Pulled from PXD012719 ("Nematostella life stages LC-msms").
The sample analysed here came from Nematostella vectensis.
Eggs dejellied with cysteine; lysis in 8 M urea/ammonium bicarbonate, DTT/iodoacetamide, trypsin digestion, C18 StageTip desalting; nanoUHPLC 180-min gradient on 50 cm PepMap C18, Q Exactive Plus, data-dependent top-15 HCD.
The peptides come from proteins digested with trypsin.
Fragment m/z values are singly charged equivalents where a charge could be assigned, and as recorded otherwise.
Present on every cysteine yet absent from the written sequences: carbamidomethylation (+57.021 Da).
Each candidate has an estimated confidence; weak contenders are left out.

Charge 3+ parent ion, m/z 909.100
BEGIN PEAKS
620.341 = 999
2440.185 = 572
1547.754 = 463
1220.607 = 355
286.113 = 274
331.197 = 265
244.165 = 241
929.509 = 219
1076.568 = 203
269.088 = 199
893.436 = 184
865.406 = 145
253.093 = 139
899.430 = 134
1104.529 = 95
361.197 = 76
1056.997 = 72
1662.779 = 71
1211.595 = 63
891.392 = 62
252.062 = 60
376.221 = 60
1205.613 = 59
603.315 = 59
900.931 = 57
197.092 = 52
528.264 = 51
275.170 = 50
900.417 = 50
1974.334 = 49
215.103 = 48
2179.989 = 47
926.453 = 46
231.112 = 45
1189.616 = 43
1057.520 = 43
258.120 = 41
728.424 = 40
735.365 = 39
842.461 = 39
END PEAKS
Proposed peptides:
1) NGNP[Oxidation]TIEAIHDPNMEFSNGNILSPK: high
Elemental formula: C116H181N33O41S
Explained intensity: 64%
Measured neutral mass: 2724.278 Da
Stretches of unproven order: N1-N3, P4-I6, E7-I9, P12-M14, G19-L22, P24-K25
Fragment assignments: 197.09 -> P[Oxidation]T-H2O internal | 215.10 -> P[Oxidation]T internal | 244.17 -> y2 | 253.09 -> HD internal | 258.12 -> a3 | 269.09 -> b3-NH3 | 286.11 -> b3 | 331.20 -> y3 | 528.26 -> P[Oxidation]TIEA internal | 603.32 -> y11++ | 728.42 -> y7 | 842.46 -> y8 | 900.42 -> y16++ | 926.45 -> b9 | 929.51 -> y9 | 1057.00 -> y19++ | 1076.57 -> y10 | 1104.53 -> y20-H2O++ | 1205.61 -> y11 | 1211.60 -> y22-H2O++ | 1220.61 -> y22++ | 1547.75 -> y14 | 1662.78 -> y15 | 2440.19 -> y22